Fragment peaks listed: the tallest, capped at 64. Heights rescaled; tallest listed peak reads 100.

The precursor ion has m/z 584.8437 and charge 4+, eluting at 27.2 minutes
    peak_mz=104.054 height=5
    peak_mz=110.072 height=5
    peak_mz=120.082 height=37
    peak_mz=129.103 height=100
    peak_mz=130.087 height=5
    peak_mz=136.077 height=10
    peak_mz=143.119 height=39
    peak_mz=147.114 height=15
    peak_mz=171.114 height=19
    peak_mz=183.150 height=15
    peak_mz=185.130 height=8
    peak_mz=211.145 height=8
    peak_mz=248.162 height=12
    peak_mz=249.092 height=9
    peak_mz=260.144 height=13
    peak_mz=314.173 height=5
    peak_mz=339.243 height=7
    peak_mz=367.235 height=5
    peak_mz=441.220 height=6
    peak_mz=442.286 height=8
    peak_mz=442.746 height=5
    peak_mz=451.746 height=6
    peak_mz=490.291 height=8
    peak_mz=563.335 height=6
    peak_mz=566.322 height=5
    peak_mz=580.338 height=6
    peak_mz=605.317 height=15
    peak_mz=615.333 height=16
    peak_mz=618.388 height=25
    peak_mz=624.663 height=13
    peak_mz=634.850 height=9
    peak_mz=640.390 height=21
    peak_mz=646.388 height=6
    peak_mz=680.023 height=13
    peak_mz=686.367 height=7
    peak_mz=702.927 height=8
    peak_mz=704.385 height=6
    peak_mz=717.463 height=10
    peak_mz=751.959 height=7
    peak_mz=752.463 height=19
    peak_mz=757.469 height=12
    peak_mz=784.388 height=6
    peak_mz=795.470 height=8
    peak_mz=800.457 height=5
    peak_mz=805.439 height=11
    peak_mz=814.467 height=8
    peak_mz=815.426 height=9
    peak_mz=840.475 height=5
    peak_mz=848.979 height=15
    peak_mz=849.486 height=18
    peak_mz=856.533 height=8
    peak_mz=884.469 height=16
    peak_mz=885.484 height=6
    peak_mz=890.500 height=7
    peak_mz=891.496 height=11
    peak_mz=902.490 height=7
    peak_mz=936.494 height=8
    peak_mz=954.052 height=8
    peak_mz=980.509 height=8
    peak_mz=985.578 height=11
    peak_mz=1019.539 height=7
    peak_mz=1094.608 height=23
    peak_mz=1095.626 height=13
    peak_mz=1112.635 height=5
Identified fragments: no assignments
Candidates, best first: unassigned
Neutral mass: 2335.346 Da

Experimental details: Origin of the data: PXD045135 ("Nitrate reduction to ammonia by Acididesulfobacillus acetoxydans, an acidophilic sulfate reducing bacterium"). The sample was obtained from Acididesulfobacillus acetoxydans. Sample details: strain: DSM 29876; material: cells; medium: anoxic basal medium with glycerol and yeast extract; time: mid-exponential phase; treatment: nitrate as electron acceptor (20 mM nitrate). The protein sample was treated with trypsin for digestion. Instrument: Orbitrap Exploris 480; fragmentation: HCD.